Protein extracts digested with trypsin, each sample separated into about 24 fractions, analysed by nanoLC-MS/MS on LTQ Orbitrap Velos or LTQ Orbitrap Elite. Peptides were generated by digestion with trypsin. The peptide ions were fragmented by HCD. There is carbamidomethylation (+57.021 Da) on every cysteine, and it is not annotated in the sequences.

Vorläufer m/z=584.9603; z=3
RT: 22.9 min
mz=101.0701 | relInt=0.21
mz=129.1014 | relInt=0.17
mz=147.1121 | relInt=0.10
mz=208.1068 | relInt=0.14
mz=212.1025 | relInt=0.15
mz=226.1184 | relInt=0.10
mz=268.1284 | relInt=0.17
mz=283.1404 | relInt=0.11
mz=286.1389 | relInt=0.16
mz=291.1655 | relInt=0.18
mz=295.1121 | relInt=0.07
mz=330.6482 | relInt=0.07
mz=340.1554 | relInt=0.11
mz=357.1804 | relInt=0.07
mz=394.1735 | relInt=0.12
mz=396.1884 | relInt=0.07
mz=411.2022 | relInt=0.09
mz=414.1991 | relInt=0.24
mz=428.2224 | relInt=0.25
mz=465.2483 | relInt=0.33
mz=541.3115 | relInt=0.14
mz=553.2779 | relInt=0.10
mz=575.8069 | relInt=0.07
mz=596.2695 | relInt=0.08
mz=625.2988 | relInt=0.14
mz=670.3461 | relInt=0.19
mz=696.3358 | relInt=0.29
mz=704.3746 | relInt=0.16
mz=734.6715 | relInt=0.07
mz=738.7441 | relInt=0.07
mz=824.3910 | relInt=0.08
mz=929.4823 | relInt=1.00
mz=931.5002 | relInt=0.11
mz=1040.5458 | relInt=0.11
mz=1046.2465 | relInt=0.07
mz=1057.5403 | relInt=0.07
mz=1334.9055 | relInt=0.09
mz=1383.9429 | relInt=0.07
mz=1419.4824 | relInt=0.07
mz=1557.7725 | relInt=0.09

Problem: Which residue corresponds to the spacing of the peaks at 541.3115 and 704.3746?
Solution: gap=163.0631; residue=tyrosine (Y); residue mass=163.0633

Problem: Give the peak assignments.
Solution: y1 +K at 147.1121; y3 +GS at 291.1655; y4 +H at 428.2224; y5 +L at 541.3115; y6 +Y at 704.3746; y8 +PQ at 929.4823; y8²⁺ at 465.2483; y9 +Q at 1057.5403; y12²⁺ +PNA at 670.3461; b2 +(+42.01)-DK at 286.1389; b3 +Q at 414.1991; b5 +PN at 625.2988; b6 +A at 696.3358; b7 +Q at 824.3910; y1-H2O at 129.1014; y4-NH3 at 411.2022; b2-H2O at 268.1284; b3-H2O at 396.1884; b6-NH3²⁺ at 340.1554; int PN at 212.1025; int QP at 226.1184; int PNA at 283.1404; imm(Q) at 101.0701

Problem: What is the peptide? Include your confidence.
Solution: (+42.01)-DKQPNAQPQYLHGSK
Reliability: 99%

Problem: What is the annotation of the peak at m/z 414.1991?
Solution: m/z: 414.1991 | Ion: b3 | Description: the first 3 residues (DKQ), charge 1+

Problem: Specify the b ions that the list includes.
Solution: b2, b3, b5, b6 and b7.

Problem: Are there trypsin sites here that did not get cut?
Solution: The count is 1, after K2.

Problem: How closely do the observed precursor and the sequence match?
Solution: The error is 0.0 ppm relative to the theoretical m/z of 584.9603.